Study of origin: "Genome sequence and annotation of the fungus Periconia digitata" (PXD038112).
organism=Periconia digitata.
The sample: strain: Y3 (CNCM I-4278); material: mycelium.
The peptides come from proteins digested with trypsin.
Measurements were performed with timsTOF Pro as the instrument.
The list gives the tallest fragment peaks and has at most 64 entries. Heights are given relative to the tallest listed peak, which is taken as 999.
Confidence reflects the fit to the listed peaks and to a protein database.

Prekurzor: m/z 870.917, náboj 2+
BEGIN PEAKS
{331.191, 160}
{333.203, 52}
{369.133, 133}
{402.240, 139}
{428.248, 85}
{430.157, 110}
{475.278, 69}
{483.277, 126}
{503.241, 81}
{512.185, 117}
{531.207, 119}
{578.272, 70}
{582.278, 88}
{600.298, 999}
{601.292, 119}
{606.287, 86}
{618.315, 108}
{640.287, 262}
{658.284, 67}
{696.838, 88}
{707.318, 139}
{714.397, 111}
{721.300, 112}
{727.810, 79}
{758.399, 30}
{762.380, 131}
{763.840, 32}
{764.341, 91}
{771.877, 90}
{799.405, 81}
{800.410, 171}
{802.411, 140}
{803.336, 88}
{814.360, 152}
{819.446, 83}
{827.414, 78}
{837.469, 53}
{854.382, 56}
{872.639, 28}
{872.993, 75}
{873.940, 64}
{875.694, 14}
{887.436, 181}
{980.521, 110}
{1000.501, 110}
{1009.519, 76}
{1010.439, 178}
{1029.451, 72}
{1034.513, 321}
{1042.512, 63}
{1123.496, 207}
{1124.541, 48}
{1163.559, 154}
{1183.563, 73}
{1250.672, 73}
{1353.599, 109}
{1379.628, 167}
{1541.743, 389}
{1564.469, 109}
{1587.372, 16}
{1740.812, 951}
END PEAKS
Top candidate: LTFESEFSSLPGDPSK - firm, 99%
Mods: none | Theoretical neutral mass: 1739.8254 Da | Bonds covered: 10 of 15 | Protein: Elongation factor 1-beta (PDIGIT_LOCUS971, A0A9W4U0U8) | Position in protein: 61-76 | Neutral mass: 1739.819 Da | Residues the ladder does not order: E4-S5, S9-L10, G12-D13, P14-K16
Peaks accounted for:
331.191	y3
503.241	y5
578.272	b5
582.278	y11²⁺
600.298	y6
707.318	b6
763.840	y14²⁺
800.410	y8
814.360	y15²⁺
854.382	b7
887.436	y9
1010.439	b9-H2O
1034.513	y10
1163.559	y11
1379.628	y13
1740.812	parent